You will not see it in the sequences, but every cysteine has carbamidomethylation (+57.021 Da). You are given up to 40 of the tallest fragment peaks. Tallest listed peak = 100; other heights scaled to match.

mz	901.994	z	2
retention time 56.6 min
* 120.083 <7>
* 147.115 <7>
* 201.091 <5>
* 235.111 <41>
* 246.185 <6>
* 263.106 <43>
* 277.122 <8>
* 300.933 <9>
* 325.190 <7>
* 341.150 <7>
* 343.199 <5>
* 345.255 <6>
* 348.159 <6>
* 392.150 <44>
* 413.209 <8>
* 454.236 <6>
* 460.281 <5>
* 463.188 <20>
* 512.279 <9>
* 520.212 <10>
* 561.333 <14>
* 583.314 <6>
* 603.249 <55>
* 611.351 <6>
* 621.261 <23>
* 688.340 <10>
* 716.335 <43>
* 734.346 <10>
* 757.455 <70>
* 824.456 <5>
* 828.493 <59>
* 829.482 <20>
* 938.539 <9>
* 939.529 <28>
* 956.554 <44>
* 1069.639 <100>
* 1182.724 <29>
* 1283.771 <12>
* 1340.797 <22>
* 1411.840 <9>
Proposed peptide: DFEAGTIIQAPVTDVVK, 99%
PTMs: none | Formula: C81H131N19O27 | Monoisotopic mass: 1801.9462 Da | Share of listed intensity explained: 91% | Bond coverage: 14 of 16 | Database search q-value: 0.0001 | Species: Carnobacterium maltaromaticum | Observed mass: 1801.973 Da
Matched peaks: y1 at 147.115, y2 at 246.185, y3 at 345.255, y4 at 460.281, y5 at 561.333, y7 at 757.455, y8 at 828.493, y9 at 956.554, y10 at 1069.639, y11 at 1182.724, y12 at 1283.771, y13 at 1340.797, y14 at 1411.840, b2 at 263.106, b3 at 392.150, b4 at 463.188, b5 at 520.212, b6 at 621.261, b7 at 734.346, y9-H2O at 938.539, y9-NH3 at 939.529, b6-H2O at 603.249, b7-H2O at 716.335, a2 at 235.111, int(EA) at 201.091, int(FE) at 277.122, int(AGTI) at 343.199, int(FEA) at 348.159, int(PVTD) at 413.209, int(PVTDV) at 512.279, int(PVTDVV) at 611.351, F immonium at 120.083

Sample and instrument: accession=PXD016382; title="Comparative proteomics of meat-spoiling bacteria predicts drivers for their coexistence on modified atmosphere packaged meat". For digestion, trypsin was used. Fragmentation by HCD; spectra measured on Q Exactive HF-X.